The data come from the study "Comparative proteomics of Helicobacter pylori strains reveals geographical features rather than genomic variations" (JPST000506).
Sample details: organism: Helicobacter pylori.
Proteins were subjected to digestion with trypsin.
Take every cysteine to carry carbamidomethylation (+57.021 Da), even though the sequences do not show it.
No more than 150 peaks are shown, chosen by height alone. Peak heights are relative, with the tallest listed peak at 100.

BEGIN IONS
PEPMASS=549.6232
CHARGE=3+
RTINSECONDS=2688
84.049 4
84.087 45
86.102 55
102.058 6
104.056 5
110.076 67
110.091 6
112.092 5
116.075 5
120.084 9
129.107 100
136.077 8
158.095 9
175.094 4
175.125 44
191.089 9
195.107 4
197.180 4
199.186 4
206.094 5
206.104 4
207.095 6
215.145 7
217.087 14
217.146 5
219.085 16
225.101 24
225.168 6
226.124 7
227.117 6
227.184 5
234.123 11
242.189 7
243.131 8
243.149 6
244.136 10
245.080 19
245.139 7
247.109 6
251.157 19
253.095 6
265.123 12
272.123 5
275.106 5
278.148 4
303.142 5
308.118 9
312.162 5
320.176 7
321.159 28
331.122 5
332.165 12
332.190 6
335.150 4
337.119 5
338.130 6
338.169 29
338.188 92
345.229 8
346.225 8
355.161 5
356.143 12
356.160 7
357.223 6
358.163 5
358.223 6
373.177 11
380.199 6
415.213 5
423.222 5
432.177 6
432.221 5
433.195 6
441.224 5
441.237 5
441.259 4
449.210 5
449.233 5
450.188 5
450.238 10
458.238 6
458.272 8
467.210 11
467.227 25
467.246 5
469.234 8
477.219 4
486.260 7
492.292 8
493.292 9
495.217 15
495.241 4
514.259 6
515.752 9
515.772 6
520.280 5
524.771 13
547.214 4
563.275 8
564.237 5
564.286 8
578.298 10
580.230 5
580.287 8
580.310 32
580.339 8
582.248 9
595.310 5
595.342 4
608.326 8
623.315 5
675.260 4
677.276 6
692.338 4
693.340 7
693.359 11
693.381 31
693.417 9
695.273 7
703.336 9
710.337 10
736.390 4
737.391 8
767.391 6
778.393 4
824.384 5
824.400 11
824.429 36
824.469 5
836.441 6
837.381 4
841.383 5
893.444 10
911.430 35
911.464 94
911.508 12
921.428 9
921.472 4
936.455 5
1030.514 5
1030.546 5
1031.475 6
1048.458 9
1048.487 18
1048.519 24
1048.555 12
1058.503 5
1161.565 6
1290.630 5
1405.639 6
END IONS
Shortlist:
#1 LKDEIHSMIIEYR | 99%
Modified residues: none
Calculated mass: 1645.8498 Da
Mass error: -1.2 ppm
Intensity explained: 38%
Backbone bonds with an ion: 12 of 12
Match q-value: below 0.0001
Labelled peaks: imm(E) at 102.058; imm(Y) at 136.077; y1-NH3 at 158.095; y1 at 175.125; b2-NH3 at 225.168; y3^2+ at 234.123; b2 at 242.189; y2-H2O at 320.176; y2-NH3 at 321.159; internal-SMI at 332.165; internal-HSM-H2O at 338.130; y2 at 338.188; internal-KDE-H2O at 355.161; internal-HSM at 356.143; b3 at 357.223; internal-DEI at 358.163; internal-KDE at 373.177; internal-EIH at 380.199; y3-H2O at 449.210; y3-NH3 at 450.188; y3 at 467.227; b4-NH3 at 469.234; b4 at 486.260; internal-DEIH at 495.217; y8-H2O^2+ at 515.752; y8^2+ at 524.771; y4-NH3 at 563.275; y4 at 580.310; y5 at 693.381; y11^2+ at 703.336; b6 at 736.390; y12^2+ at 767.391; y6 at 824.429; y7-H2O at 893.444; y7 at 911.464; b8-H2O at 936.455; y8-H2O at 1030.514; y8-NH3 at 1031.475; y8 at 1048.519; y9 at 1161.565; y10 at 1290.630; y11 at 1405.639